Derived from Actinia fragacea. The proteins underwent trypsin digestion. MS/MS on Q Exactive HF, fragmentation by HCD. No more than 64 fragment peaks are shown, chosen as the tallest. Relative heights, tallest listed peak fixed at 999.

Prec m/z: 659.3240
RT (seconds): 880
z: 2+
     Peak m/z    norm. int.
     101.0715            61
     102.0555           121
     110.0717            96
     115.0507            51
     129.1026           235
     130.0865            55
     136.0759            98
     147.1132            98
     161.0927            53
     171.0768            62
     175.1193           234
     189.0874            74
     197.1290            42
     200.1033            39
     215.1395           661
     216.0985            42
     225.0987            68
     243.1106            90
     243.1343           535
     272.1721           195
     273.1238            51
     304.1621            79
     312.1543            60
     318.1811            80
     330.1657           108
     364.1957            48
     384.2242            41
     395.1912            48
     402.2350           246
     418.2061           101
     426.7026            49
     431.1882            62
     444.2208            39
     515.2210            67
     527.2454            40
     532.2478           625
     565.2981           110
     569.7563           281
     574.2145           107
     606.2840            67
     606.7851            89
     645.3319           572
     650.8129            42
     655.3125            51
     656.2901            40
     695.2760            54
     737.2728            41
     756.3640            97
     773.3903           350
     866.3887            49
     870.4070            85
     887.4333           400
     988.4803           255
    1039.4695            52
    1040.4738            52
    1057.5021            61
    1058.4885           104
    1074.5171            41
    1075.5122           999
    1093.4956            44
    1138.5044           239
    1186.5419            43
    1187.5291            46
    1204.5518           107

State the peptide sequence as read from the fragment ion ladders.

Precursor m/z = 659.3240, charge = 2+, neutral mass = 1316.633 Da.

y-ion series, C-terminus onward, starting at 19.018 (water plus a proton):
y1 175.1193: +156.1015 = R
y2 304.1621: +129.0428 = E
y3 418.2061: +114.0440 = N
y4 532.2478: +114.0417 = N
y5 645.3319: +113.0841 = L/I
y6 773.3903: +128.0584 = Q
y7 887.4333: +114.0430 = N
y8 988.4803: +101.0470 = T
y9 1075.5122: +87.0319 = S
y10 1204.5518: +129.0396 = E
From the final y ion to the full peptide (MH+): 113.09 = L/I

b series read N-terminus first; origin at a proton (1.007):
b2 243.1343: +242.1270 = a gap, perhaps E + L/I, or K + N
b3 330.1657: +87.0314 = S

Peptide match LESTNQINNER; calc. mass 1316.632 Da. The steps do not tell L from I, so the letters chosen there are not shown by the ladders.

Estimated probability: 0.99
Peak annotations: 101.07 is Q immonium; 102.06 is E immonium; 161.09 is internal-ST-CO; 171.08 is internal-ST-H2O; 175.12 is y1; 189.09 is internal-ST; 215.14 is a2; 216.10 is internal-TN; 243.11 is internal-NQ; 243.13 is b2; 304.16 is y2; 312.15 is b3-H2O; 330.17 is b3; 418.21 is y3; 431.19 is internal-STNQ; 444.22 is y7^2; 515.22 is y4-NH3; 527.25 is b5-H2O; 532.25 is y4; 645.33 is y5; 650.81 is precursor-NH3^2; 656.29 is b6-NH3; 756.36 is y6-NH3; 773.39 is y6; 870.41 is y7-NH3; 887.43 is y7; 988.48 is y8; 1057.50 is y9-H2O; 1058.49 is y9-NH3; 1075.51 is y9; 1186.54 is y10-H2O; 1187.53 is y10-NH3; 1204.55 is y10